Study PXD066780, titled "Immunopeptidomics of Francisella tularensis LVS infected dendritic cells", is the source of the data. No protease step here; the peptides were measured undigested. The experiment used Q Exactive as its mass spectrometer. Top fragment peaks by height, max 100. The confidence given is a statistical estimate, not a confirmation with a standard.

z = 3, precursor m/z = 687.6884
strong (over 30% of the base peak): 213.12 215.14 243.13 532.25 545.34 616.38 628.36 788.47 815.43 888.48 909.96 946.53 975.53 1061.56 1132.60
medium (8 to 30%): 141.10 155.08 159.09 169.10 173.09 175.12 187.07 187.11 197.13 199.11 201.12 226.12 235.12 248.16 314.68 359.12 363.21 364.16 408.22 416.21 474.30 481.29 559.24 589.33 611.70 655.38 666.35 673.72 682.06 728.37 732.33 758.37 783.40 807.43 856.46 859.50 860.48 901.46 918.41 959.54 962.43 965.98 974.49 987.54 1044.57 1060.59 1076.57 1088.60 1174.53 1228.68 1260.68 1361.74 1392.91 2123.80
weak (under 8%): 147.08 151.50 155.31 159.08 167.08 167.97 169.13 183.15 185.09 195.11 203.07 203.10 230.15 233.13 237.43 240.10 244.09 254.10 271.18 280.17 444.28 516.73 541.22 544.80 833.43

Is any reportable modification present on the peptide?
No, nothing to report.

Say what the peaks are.
y1 +R = 175.12, y4 +SVI = 474.30, y5 +A = 545.34, y6 +A = 616.38, y8 +TA = 788.47, y9 +A = 859.50, y10 +S = 946.53, y11 +D = 1061.56, y12 +A = 1132.60, y13 +K = 1260.68, y14 +T = 1361.74, y19++ = 909.96, y20++ +E = 974.49, b2 +IE = 243.13, y2-NH3 = 271.18, y19-NH3++ = 901.46, y20-NH3++ = 965.98, a2 = 215.14, int. AT-H2O = 155.08, int. SA = 159.08, int. SV-H2O = 169.10, int. AT = 173.09, int. EG = 187.07, int. SV = 187.11, int. VT = 201.12, int. DS = 203.07, int. TK = 230.15, int. EGG = 244.09, int. GGED = 359.12, int. TKAD = 416.21

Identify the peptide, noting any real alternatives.
IEGGEDVTKADSATAAASVIR (prob. 99%)

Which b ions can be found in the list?
b2.